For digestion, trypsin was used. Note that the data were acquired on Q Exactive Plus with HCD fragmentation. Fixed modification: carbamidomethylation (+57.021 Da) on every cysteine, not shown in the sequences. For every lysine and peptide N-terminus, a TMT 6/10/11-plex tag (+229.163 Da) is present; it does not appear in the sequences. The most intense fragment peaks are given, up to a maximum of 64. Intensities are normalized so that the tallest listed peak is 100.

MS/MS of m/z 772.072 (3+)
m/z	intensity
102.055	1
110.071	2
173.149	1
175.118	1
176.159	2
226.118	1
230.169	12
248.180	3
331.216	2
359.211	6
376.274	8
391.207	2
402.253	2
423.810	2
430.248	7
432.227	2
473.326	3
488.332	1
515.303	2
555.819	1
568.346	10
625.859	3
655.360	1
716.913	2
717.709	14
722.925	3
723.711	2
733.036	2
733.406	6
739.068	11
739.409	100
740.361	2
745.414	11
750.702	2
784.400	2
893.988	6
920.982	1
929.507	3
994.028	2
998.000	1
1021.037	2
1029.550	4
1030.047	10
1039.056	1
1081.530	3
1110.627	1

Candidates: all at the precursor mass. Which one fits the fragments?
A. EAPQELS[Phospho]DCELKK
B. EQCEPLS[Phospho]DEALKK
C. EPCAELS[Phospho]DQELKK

EAPQELS[Phospho]DCELKK (A).

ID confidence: 99%
Explained peaks:
ion	m/z
imm(E)	102.06
internal PQ	226.12
tag ion	230.17
a1	331.22
b1	359.21
y1	376.27
a2	402.25
y3²⁺	423.81
b2	430.25
y4²⁺	488.33
y5²⁺	568.35
y6²⁺	625.86
b4	655.36
y8-H3PO4²⁺	716.91
precursor-H3PO4³⁺	739.41
b5	784.40
y11-H3PO4²⁺	893.99
b12-H3PO4²⁺	920.98
y12-H3PO4²⁺	929.51
b8-H3PO4	1081.53